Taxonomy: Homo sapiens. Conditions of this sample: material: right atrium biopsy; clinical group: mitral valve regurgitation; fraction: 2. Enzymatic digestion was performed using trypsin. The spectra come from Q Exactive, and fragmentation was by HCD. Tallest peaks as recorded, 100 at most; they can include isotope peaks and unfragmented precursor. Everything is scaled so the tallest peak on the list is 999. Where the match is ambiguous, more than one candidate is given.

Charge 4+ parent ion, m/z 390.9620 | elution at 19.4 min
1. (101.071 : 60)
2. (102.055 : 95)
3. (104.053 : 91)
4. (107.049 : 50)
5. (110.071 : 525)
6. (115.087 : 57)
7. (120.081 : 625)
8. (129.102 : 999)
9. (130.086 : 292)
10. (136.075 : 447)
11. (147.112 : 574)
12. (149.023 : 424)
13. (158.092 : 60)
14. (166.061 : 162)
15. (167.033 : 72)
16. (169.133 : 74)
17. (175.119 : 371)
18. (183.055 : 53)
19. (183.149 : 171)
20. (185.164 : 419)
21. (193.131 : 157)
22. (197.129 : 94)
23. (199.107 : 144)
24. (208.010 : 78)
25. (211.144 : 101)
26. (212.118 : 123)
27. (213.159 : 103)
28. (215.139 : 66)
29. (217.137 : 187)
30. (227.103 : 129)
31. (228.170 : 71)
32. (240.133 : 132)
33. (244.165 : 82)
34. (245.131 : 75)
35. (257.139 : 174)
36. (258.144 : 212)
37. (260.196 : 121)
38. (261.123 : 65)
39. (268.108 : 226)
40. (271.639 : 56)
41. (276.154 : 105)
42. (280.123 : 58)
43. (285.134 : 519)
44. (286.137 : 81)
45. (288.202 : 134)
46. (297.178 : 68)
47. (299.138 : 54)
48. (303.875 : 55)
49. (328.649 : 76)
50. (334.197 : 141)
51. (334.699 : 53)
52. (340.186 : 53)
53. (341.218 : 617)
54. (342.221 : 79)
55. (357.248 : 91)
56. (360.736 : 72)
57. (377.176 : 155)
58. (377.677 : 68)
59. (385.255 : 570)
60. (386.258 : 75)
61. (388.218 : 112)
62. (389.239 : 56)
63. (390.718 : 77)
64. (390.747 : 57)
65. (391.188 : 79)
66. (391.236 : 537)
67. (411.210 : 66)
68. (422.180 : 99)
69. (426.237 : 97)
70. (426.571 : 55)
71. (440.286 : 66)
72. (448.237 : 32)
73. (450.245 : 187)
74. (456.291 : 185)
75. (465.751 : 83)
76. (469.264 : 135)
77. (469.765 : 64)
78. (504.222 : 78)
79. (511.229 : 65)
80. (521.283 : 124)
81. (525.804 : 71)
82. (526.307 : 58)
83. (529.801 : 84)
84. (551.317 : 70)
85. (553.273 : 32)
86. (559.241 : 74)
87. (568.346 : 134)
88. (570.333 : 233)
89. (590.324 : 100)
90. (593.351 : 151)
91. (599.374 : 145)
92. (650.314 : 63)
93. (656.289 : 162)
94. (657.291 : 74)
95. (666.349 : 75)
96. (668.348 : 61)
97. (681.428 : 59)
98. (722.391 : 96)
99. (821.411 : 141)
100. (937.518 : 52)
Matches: {"FHPELSKEHAPIR": "confident, 99%"}
Modifications: none | Formula: C71H109N21O19 | Calculated monoisotopic mass: 1559.8209 Da | Cleavages seen: 10 of 12 | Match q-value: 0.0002 | Source protein: E3 ubiquitin-protein ligase MYCBP2 (MYCBP2, O75592) | Protein positions: 3057-3069 | Species: Homo sapiens | Residues the ladder does not order: F1-H2, S6-K7
Interpreted peaks: 102.055 E immonium, 110.071 H immonium, 120.081 F immonium, 158.092 y1-NH3, 175.119 y1, 193.131 y3++, 257.139 a2, 285.134 b2, 286.137 b2 isotope, 288.202 y2, 297.178 y5++, 340.186 int(PEL), 385.255 y3, 386.258 y3 isotope, 426.237 y11+++, 426.571 y11+++ isotope, 456.291 y4, 469.264 y8++, 469.765 y8++ isotope, 511.229 b4, 525.804 y9++, 526.307 y9++ isotope, 553.273 b9++, 590.324 y10++, 593.351 y5, 722.391 y6, 937.518 y8